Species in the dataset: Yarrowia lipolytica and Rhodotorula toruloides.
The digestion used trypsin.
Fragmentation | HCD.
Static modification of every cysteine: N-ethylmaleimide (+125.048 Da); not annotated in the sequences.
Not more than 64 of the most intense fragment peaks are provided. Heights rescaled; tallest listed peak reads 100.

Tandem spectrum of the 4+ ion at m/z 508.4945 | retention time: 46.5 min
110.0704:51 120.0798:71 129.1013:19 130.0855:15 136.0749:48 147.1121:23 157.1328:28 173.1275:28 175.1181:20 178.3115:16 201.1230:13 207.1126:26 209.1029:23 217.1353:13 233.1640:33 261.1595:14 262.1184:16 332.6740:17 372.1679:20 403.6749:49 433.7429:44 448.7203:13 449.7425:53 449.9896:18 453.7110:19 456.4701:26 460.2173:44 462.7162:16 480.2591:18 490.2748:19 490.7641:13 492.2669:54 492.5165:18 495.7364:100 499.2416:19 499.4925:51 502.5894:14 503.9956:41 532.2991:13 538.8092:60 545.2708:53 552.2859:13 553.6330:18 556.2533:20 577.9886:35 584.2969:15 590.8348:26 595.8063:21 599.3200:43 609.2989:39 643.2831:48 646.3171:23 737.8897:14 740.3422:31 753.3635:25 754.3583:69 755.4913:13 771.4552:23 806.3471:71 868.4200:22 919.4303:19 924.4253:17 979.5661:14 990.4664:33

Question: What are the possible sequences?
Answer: TAHELGMTTVAIYSHEDR
P(correct): 99%
Other contenders: none

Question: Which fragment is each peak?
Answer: immonium H at 110.0704, immonium Y at 136.0749, y(1) at 175.1181, y(6)^2+ at 403.6749, y(7)^2+ at 460.2173, b(9)-18^2+ at 462.7162, y(8)^2+ at 495.7364, parent-18^4+ at 503.9956, y(9)^2+ at 545.2708, b(5) at 552.2859, y(4) at 556.2533, b(6) at 609.2989, y(5) at 643.2831, y(11)^2+ at 646.3171, b(7) at 740.3422, y(6) at 806.3471, y(7) at 919.4303, b(9)-18 at 924.4253, y(8) at 990.4664

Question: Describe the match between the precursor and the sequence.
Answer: The calculated value is m/z 508.4955, and the resulting error is -1.9 ppm.

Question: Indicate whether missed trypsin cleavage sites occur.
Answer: Missed cleavages: none.

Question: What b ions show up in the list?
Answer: b5, b6 and b7.

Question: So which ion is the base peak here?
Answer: The peak at m/z 495.7364 is assigned to y(8)^2+, which represents the last 8 residues (AIYSHEDR), charge 2+.